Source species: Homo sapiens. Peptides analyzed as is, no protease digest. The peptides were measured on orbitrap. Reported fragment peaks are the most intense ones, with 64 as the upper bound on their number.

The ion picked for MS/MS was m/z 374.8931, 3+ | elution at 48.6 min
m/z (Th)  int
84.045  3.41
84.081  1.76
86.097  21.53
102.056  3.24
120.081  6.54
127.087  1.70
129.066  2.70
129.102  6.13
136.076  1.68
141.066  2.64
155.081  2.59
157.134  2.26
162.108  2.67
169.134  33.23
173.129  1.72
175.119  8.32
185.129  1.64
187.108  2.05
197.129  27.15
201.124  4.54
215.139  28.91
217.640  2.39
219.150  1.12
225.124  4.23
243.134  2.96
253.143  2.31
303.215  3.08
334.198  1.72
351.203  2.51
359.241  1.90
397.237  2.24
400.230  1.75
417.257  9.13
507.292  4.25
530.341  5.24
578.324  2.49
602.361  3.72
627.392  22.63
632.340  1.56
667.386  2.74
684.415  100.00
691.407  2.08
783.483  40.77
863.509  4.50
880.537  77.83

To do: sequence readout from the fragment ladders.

The precursor's neutral mass is 1121.657 Da, given m/z 374.8931 and charge 3+.

Here is the y series, read from the C-terminus and starting from water plus a proton (19.018):
y1 175.119: +156.101 = R
y2 303.215: +128.096 = K
y3 417.257: +114.042 = N
y4 530.341: +113.084 = L/I
y5 627.392: +97.051 = P
y6 684.415: +57.023 = G
y7 783.483: +99.068 = V
y8 880.537: +97.054 = P
Final y -> MH+: 242.13 = tentatively E + L/I, or K + N, order unknown

That gives <gap 242.13>PVGPLNKR; these steps do not settle the rest. I and L are not distinguished.

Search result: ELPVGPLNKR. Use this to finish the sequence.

242.13 Da is EL, whose residues add up to 242.127.
Total: 1121.656 Da calculated, 1121.657 Da from the precursor.

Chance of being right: 99%
Matched peaks: 84.045 E-H2O immonium | 84.081 K-NH3 immonium | 86.097 L/I immonium | 102.056 a1 | 127.087 internal-GP-CO | 155.081 internal-GP | 169.134 internal-PV-CO | 175.119 y1 | 197.129 internal-PV | 215.139 a2 | 225.124 b2-H2O | 243.134 b2 | 303.215 y2 | 334.198 y6-NH3 2+ | 351.203 internal-PVGP | 400.230 y3-NH3 | 417.257 y3 | 530.341 y4 | 627.392 y5 | 667.386 y6-NH3 | 684.415 y6 | 783.483 y7 | 863.509 y8-NH3 | 880.537 y8